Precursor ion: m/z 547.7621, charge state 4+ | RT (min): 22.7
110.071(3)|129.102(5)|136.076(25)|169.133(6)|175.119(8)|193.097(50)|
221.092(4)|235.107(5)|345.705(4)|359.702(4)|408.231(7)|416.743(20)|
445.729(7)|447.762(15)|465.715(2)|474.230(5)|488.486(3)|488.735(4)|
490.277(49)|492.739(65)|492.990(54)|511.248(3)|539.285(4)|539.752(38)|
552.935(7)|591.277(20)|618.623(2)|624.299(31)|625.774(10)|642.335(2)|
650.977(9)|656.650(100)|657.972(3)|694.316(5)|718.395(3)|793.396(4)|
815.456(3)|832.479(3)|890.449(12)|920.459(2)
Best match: GYPVDRLHGDMPQMMRER
Confidence in the match: secure
Modified residues: none | Error: +2.6 ppm | Bonds covered: 8 of 17 | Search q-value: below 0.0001 | Species: Akkermansia muciniphila | Order not shown by the fragments: G1-Y2, R6-H8, G9-D10, P12-E17
Peak identities:
y1	175.119
y7++	474.230
y8++	539.752
y10++	625.774
y13+++	552.935
y14+++	591.277
y15+++	624.299
y16+++	656.650
y16++++	492.739
b2	221.092
y7-NH3++	465.715
a2	193.097
internal PVDRLH	718.395
imm H	110.071
imm Y	136.076
y16++++ isotope	492.990

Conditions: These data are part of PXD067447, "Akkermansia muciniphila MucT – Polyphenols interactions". This one is from Akkermansia muciniphila ATCC BAA-835. The sample: strain: MucT (ATCC BAA-835); material: cells; medium: basal medium; treatment: vehicle control; time: 21 h. The peptides come from proteins digested with trypsin. These are HCD spectra acquired on Orbitrap Exploris 480.